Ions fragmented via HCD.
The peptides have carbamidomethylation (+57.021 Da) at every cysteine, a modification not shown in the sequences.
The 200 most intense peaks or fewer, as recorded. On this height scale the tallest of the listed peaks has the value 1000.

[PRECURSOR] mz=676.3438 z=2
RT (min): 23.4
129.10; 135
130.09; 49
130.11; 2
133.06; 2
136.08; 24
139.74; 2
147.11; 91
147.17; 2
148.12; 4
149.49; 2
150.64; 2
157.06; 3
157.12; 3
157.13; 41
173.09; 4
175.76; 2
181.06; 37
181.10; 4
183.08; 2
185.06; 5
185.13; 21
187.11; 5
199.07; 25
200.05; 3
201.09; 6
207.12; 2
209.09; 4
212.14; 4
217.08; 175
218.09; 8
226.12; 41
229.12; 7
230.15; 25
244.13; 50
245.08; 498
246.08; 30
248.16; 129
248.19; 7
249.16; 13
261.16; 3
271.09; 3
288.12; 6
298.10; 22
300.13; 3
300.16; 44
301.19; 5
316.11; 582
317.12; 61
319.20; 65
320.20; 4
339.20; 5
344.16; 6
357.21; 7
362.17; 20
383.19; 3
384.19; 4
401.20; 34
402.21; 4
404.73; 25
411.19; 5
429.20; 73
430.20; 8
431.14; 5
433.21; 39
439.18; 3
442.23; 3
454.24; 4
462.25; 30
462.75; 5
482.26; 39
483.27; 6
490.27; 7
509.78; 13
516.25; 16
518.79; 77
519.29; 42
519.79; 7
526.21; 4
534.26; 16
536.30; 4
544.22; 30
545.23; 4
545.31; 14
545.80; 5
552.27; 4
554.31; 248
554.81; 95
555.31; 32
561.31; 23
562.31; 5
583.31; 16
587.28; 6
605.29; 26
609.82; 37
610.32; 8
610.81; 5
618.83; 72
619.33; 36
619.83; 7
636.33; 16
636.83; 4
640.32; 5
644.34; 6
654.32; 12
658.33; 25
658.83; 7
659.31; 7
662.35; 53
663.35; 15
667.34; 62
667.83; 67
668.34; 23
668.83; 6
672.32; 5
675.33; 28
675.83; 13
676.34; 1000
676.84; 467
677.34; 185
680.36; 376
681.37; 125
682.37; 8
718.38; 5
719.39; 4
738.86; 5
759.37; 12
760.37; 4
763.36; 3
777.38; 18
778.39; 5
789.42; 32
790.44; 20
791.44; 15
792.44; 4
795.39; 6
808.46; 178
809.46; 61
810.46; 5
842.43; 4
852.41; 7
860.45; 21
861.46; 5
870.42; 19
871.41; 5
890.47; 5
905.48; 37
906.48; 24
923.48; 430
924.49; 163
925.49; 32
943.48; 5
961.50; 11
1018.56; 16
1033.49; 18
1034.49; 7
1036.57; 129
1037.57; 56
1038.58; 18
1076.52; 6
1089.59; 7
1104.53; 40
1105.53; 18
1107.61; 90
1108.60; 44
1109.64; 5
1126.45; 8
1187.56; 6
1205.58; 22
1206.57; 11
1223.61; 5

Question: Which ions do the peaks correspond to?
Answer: 147.11 = y_1+, 248.16 = y_2+, 319.20 = y_3+, 482.26 = y_4+, 583.31 = y_5+, 680.36 = y_6+, 808.46 = y_7+, 404.73 = y_7++, 923.48 = y_8+, 462.25 = y_8++, 1036.57 = y_9+, 518.79 = y_9++, 1107.61 = y_10+, 554.31 = y_10++, 618.83 = y_11++, 245.08 = b_2+, 316.11 = b_3+, 429.20 = b_4+, 544.22 = b_5+, 672.32 = b_6+, 870.42 = b_8+, 1033.49 = b_9+, 1104.53 = b_10+, 1205.58 = b_11+, 129.10 = y_1-H2O+, 130.09 = y_1-NH3+, 230.15 = y_2-H2O+, 301.19 = y_3-H2O+, 662.35 = y_6-H2O+, 905.48 = y_8-H2O+, 1018.56 = y_9-H2O+, 509.78 = y_9-H2O++, 1089.59 = y_10-H2O+, 545.31 = y_10-H2O++, 609.82 = y_11-H2O++, 298.10 = b_3-H2O+, 411.19 = b_4-H2O+, 526.21 = b_5-H2O+, 852.41 = b_8-H2O+, 1187.56 = b_11-H2O+, 217.08 = a_2+, 288.12 = a_3+, 401.20 = a_4+, 842.43 = a_8+, 667.34 = precursor-H2O++, 667.83 = precursor-NH3++, 676.34 = precursor++, 157.13 = internal AI-CO, 173.09 = internal AT, 183.08 = internal EA-H2O, 185.13 = internal AI, 201.09 = internal EA, 229.12 = internal ID, 244.13 = internal DK, 300.16 = internal AID, 357.21 = internal IDK, 362.17 = internal PTY, 433.21 = internal PTYA, 490.27 = internal KPTY, 534.26 = internal PTYAT, 136.08 = imm(Y), 130.11 = y_1-H2O+ iso1, 148.12 = y_1+ iso1, 218.09 = a_2+ iso1, 246.08 = b_2+ iso1, 249.16 = y_2+ iso1, 317.12 = b_3+ iso1, 320.20 = y_3+ iso1, 402.21 = a_4+ iso1, 430.20 = b_4+ iso1, 462.75 = y_8++ iso1, 483.27 = y_4+ iso1, 519.29 = y_9++ iso1, 519.79 = y_9++ iso2, 545.23 = b_5+ iso1, 554.81 = y_10++ iso1, 555.31 = y_10++ iso2, 610.32 = y_11-H2O++ iso1, 619.33 = y_11++ iso1, 619.83 = y_11++ iso2, 663.35 = y_6-H2O+ iso1, 668.34 = precursor-NH3++ iso1, 676.84 = precursor++ iso1, 677.34 = precursor++ iso2, 681.37 = y_6+ iso1, 682.37 = y_6+ iso2, 809.46 = y_7+ iso1, 810.46 = y_7+ iso2, 906.48 = y_8-H2O+ iso1, 924.49 = y_8+ iso1, 925.49 = y_8+ iso2, 1034.49 = b_9+ iso1, 1037.57 = y_9+ iso1, 1038.58 = y_9+ iso2, 1105.53 = b_10+ iso1, 1108.60 = y_10+ iso1

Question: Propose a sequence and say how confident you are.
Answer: DEAIDKPTYATK
How sure: 99%
Runners-up: -

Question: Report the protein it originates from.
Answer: Actin-related protein 3B (ACTR3B, Q9P1U1), residues 64 to 75.

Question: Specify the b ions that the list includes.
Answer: b2, b3, b4, b5, b6, b8, b9, b10 and b11.